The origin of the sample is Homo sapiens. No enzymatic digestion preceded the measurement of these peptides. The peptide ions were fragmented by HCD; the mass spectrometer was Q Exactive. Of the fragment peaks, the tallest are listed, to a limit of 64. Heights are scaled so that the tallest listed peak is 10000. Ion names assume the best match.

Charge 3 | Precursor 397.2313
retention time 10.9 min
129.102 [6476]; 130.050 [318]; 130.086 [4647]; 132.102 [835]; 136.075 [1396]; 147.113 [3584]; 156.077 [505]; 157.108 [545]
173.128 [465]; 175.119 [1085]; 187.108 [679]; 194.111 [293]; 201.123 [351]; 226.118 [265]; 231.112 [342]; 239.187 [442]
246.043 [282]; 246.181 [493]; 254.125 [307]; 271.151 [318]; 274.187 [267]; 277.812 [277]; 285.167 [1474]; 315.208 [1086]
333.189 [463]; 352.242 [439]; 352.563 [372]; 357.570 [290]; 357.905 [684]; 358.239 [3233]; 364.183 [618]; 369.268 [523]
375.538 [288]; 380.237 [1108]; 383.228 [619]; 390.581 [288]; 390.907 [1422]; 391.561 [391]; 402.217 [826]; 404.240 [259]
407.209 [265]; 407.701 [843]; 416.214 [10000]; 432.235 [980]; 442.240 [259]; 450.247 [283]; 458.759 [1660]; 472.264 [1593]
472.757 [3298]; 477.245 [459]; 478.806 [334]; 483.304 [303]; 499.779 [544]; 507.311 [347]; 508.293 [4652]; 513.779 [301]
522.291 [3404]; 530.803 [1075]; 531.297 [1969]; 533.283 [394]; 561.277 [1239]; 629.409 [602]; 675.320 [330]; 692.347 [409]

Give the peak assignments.
147.11 = y1 +K | 246.18 = y2 +V | 629.41 = y5 +NRI | 315.21 = y5²⁺ | 285.17 = b2 +RQ | 432.24 = b3 +F | 561.28 = b4 +E | 675.32 = b5 +N | 416.21 = b6²⁺ +R | 472.76 = b7²⁺ +I | 522.29 = b8²⁺ +V | 129.10 = y1-H2O | 130.09 = y1-NH3 | 508.29 = y8-H2O²⁺ | 407.21 = b6-H2O²⁺ | 407.70 = b6-NH3²⁺ | 513.78 = b8-NH3²⁺ | 404.24 = a3 | 533.28 = a4 | 271.15 = internal-NR | 483.30 = internal-NRIV

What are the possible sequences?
{"RQFENRIVK": "99%"}

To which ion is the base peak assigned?
The peak at m/z 416.214 comes from b6²⁺, that is, the first 6 residues (RQFENR), charge 2+.

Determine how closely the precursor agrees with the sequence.
The expected m/z is 397.2315, making the error -0.6 ppm.